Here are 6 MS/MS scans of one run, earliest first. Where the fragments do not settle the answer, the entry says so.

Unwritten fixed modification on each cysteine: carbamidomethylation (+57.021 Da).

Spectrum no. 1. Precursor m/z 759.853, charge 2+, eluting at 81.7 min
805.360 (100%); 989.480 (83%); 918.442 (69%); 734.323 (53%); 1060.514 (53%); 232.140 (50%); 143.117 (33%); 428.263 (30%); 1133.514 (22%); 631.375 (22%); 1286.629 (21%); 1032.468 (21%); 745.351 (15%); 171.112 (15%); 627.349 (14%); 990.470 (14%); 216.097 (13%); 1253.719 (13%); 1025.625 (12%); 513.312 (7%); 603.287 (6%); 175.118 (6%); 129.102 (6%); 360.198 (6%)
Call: GSADQAALAMQDNAR - confident
Fragment ions: 175.118 [y1+], 216.097 [b3+], 360.198 [y3+], 603.287 [y5+], 734.323 [y6+], 805.360 [y7+], 918.442 [y8+], 989.480 [y9+], 1060.514 [y10+]

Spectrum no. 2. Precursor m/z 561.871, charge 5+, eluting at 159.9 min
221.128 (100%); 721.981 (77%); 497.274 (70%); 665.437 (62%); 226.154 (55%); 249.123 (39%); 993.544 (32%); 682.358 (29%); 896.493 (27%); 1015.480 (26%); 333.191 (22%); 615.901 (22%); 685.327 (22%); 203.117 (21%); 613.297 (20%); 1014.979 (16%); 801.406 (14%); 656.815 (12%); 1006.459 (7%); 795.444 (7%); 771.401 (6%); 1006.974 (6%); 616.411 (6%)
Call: TATFMPKPLYGDNGSGMHVHMSIWK - tentative; or TATFMPKPLYGDNGSGMHVHMSLWK - tentative
The I/L forms fit the peaks equally well.
Fragment ions (first sequence): 333.191 [y2+], 613.297 [y10++], 656.815 [y11++], 685.327 [y12++], 801.406 [y6+], 1006.459 [y18-NH3++], 1014.979 [y18++], 1015.480 [y18++ M+1]

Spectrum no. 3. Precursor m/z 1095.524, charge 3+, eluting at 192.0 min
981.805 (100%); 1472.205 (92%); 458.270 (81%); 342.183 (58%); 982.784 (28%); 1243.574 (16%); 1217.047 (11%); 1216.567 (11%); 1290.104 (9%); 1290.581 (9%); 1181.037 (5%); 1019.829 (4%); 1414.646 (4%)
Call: MPIPGPLFATAEECAGVDQVAGSQERDPSVR - tentative
Fragment ions: 342.183 [b3+], 458.270 [y4+], 981.805 [y28+++], 1181.037 [y22++], 1216.567 [y23++], 1290.104 [y24++], 1414.646 [y27-H2O++], 1472.205 [y28++]

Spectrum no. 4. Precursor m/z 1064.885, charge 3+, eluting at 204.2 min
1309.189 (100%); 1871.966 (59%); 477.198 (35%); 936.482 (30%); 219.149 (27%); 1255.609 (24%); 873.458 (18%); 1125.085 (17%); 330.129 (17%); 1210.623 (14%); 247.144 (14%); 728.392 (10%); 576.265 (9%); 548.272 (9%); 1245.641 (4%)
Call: FVDDVPTGIYTIPEISSIGKNEQELTQAK - tentative
Fragment ions: 219.149 [a2+], 247.144 [b2+], 330.129 [VDD internal], 477.198 [b4+], 548.272 [a5+], 576.265 [b5+], 936.482 [y17++], 1125.085 [y20++], 1245.641 [y11+], 1309.189 [y24++], 1871.966 [y17+]

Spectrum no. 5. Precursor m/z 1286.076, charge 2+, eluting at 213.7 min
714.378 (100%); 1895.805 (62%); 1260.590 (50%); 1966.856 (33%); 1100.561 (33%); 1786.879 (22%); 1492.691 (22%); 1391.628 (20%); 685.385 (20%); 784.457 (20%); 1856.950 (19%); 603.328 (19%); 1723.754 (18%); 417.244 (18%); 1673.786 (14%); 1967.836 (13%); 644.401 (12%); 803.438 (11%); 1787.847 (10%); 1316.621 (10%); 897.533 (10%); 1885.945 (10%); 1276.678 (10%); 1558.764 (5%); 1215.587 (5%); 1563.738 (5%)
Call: FALCLAGDCATMGGNNDSLWLER - fairly confident
Fragment ions: 417.244 [y3+], 603.328 [y4+], 803.438 [y6+], 1260.590 [y11+], 1391.628 [y12+], 1492.691 [y13+], 1563.738 [y14+], 1723.754 [y15+], 1895.805 [y17+], 1966.856 [y18+]

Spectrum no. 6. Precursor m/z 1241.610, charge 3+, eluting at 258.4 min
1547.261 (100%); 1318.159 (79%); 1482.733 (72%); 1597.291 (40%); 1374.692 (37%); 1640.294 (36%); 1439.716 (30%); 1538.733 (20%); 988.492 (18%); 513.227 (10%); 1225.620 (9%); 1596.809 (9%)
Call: VSEQSVESELGEFNLVTYRDAVEGDVHMALTLGK - tentative
Fragment ions: 513.227 [b5-H2O+], 988.492 [y18++], 1318.159 [y24++], 1374.692 [y25++], 1482.733 [y27++], 1538.733 [y15-NH3+], 1547.261 [y28++], 1596.809 [y29++], 1640.294 [y30++]

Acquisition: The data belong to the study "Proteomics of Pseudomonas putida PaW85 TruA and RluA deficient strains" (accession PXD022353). Sample source (organism): Pseudomonas putida KT2440. The sample: strain: PaW85 (KT2440 isogenic); material: whole cells; genotype: rluA deletion; medium: M9 glucose + casamino acids; time: mid-log phase. Proteins were subjected to digestion with trypsin. Instrument = LTQ Orbitrap XL.